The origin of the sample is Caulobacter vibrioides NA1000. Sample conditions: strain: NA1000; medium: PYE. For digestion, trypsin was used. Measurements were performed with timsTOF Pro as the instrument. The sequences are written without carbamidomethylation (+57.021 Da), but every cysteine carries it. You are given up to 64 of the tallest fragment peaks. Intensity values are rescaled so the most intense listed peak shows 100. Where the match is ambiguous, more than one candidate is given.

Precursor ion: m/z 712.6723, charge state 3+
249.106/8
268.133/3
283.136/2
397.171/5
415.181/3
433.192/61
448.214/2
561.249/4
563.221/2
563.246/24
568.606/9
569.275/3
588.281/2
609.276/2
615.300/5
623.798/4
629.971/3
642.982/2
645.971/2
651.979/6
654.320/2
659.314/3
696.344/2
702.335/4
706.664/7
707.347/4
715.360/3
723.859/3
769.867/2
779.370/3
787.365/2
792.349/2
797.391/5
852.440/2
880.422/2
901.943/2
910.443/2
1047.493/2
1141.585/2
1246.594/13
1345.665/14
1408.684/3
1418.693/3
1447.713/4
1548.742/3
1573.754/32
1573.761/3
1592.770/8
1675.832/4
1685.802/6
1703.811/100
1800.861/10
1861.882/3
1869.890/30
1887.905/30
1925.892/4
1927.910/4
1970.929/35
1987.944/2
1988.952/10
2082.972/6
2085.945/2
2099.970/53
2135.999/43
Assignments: y_2 +TE = 249.106; y_4 +PS = 433.192; y_5 +Q = 561.249; y_14 = 1573.761; b_4 = 448.214; b_5 +D = 563.246; b_8 +PHL = 910.443; b_9 +H = 1047.493; b_10(2+) +Q = 588.281; b_11 +A = 1246.594; b_11(2+) = 623.798; b_12 +V = 1345.665; b_13(2+) +T = 723.859; b_15 +EQ = 1703.811; b_16 +P = 1800.861; b_17 +S = 1887.905; b_18 +T = 1988.952; y_4-H2O = 415.181; b_3-H2O = 283.136; b_14-H2O(2+) = 779.370; b_15-H2O = 1685.802; b_17-H2O = 1869.890; b_18-H2O = 1970.929; p-H2O(3+) = 706.664; p = 2135.999
Plausible peptides:
1. GDKFDPHLHQAVTEQPSTE, almost certain
Modifications: none; Chemical formula: C92H138N26O33; Precursor error: +1.5 ppm; Matched intensity: 67%; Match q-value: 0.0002; Protein: Protein GrpE (grpE, B8GXP4); Protein positions: 123-141; Order not shown by the fragments: G1-F4, P6-L8